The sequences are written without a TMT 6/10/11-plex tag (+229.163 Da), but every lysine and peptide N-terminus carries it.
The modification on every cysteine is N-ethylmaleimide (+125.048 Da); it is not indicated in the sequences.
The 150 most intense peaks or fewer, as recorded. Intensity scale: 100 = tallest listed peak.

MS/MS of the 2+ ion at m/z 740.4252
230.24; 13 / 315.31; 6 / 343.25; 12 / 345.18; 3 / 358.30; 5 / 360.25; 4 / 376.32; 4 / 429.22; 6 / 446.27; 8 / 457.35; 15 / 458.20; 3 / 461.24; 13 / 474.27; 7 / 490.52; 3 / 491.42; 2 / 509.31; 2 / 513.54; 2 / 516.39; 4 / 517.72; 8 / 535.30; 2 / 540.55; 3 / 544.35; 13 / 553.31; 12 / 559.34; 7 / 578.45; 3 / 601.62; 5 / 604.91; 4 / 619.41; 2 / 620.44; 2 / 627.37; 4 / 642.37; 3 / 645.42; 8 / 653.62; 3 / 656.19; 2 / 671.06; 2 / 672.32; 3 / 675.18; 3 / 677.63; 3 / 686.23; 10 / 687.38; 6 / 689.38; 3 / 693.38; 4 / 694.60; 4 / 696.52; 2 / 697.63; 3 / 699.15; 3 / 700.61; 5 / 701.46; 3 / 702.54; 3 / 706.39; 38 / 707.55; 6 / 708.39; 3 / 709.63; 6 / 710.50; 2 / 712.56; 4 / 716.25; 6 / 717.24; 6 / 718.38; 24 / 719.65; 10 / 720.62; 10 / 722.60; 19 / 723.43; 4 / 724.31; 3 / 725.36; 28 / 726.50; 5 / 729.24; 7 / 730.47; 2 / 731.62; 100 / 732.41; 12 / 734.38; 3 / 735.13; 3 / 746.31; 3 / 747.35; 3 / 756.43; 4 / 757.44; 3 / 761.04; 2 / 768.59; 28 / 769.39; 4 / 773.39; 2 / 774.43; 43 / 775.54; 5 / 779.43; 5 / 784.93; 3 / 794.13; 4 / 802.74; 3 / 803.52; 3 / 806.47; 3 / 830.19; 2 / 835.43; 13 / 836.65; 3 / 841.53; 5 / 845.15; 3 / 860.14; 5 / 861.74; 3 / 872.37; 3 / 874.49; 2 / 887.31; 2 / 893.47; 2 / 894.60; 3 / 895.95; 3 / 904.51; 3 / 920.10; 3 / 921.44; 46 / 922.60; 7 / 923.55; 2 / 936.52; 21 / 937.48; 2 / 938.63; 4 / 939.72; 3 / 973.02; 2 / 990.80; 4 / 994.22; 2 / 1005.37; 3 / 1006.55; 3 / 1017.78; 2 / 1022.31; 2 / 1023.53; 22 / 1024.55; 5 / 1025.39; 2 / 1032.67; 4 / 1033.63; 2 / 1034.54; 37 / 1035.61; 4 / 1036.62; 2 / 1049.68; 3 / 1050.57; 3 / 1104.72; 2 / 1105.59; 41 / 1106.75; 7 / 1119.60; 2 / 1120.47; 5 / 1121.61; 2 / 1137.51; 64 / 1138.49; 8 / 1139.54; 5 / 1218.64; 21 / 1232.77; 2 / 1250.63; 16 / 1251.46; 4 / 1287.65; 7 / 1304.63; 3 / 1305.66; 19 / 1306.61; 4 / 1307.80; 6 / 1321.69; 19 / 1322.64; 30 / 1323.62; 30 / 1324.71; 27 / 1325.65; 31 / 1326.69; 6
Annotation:
y4: 446.27
y5: 559.34
y6: 706.39
y7: 835.43
y8: 936.52
y9: 1023.53
y10: 1137.51
b1: 343.25
b2: 457.35
b3: 544.35
b4: 645.42
b5: 774.43
b6: 921.44
b7: 1034.54
b8: 1105.59
b9: 1218.64
b10: 1305.66
y6-NH3: 689.38
y10-H2O: 1119.60
b4-H2O: 627.37
b5-H2O: 756.43
b10-H2O: 1287.65
a1: 315.31
a3: 516.39
p-H2O²⁺: 731.62
b2 13C: 458.20
y6 13C: 707.55
b5 13C: 775.54
b6 13C: 922.60
y8 13C: 937.48
y9 13C: 1024.55
b7 13C: 1035.61
b8 13C: 1106.75
y10 13C: 1138.49
b10 13C: 1306.61
Sequence: LNSTEFIALSR (confidence 0.99)
Modified residues: only the fixed ones
Chemical formula: C63[13C]4H111N16[15N]O20
Calculated mass: 1478.8296 Da
Precursor error: +4.2 ppm
Explained intensity: 48%
Neutral mass: 1478.836 Da
Residues the ladder does not order: none

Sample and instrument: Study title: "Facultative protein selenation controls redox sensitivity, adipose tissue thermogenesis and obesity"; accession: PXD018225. The sample was obtained from Mus musculus. The sample was digested using trypsin. The instrument was LTQ Orbitrap Velos, and the fragmentation method was CID. Expect fragment mass errors of up to 0.5 m/z.